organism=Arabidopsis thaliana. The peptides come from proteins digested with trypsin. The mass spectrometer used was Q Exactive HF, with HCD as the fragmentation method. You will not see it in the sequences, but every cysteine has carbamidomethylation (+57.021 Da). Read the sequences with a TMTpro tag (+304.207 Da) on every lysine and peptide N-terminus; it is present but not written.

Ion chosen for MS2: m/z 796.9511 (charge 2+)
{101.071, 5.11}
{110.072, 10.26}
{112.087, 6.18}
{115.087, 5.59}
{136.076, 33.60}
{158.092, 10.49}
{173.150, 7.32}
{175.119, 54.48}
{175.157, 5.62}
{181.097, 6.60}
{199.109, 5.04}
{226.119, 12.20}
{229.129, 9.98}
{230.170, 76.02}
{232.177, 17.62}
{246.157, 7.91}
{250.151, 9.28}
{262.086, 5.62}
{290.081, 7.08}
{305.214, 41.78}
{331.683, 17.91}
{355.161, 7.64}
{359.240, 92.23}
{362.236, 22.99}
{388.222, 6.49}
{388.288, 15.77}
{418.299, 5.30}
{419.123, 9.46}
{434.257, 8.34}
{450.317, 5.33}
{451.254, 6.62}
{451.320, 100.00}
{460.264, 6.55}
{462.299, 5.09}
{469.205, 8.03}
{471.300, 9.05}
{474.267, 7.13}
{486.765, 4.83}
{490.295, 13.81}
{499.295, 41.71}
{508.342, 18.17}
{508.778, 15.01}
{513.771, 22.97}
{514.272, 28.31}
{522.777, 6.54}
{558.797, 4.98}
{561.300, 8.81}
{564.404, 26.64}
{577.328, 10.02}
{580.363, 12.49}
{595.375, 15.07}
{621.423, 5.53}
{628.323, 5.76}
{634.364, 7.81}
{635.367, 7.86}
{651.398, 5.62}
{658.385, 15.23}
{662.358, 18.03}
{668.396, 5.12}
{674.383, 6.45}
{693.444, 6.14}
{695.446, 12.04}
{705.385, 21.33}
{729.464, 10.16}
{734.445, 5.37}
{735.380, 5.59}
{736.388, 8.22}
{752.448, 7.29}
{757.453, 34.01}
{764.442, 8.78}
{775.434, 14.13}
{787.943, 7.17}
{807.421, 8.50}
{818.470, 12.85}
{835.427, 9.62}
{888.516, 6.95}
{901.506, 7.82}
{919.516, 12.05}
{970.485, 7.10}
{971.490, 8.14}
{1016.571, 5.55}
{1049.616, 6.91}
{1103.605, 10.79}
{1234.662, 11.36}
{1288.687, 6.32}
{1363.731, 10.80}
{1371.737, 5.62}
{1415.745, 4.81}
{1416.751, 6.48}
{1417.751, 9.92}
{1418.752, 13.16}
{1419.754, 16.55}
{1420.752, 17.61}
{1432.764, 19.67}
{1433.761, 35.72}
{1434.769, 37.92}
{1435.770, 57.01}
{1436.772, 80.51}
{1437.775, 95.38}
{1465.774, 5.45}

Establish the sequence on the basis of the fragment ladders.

The precursor ion (m/z 796.9511, charge 2+) has a neutral mass of 1591.888 Da.

y-ion ladder, read starting at the C-terminus, from H2O plus a proton (19.018):
y1 175.119: +156.101 = R
y2 246.157: +71.038 = A
y3 359.240: +113.083 = L/I
y4 474.267: +115.027 = D
y5 561.300: +87.033 = S
y6 674.383: +113.083 = L/I
y7 775.434: +101.051 = T
y8 888.516: +113.082 = L/I
y9 1016.571: +128.055 = Q
y10 1103.605: +87.034 = S
MH+ - last y ion: 489.29 = a gap that fits A + N, or G + Q, after taking off the terminal +304.21 (order open)

The b series goes from the N-terminus, and its starting value is a proton (1.007):
b1 362.236: +361.229 = G with the terminal +304.21
b2 490.295: +128.059 = Q
b3 577.328: +87.033 = S
b4 705.385: +128.057 = Q
b5 818.470: +113.085 = L/I
b6 919.516: +101.046 = T
b 1234.662: +315.146 = an unassigned stretch
Last b ion to MH+ minus water: 340.22 = an unassigned stretch

Matched to GQSQLTISDIAR, 1591.885 Da calc. Caveat: nothing in these steps tells L from I.

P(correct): 0.99
Peak labels: 101.071: imm. Q, 112.087: imm. R-NH3, 158.092: y1-NH3, 175.119: y1, 229.129: y2-NH3, 246.157: y2, 305.214: intact tag, 359.240: y3, 362.236: b1, 388.222: y7++, 462.299: a2, 474.267: y4, 490.295: b2, 561.300: y5, 577.328: b3, 674.383: y6, 705.385: b4, 775.434: y7, 787.943: p-H2O++, 818.470: b5, 888.516: y8, 901.506: b6-H2O, 919.516: b6, 1016.571: y9, 1103.605: y10, 1234.662: b9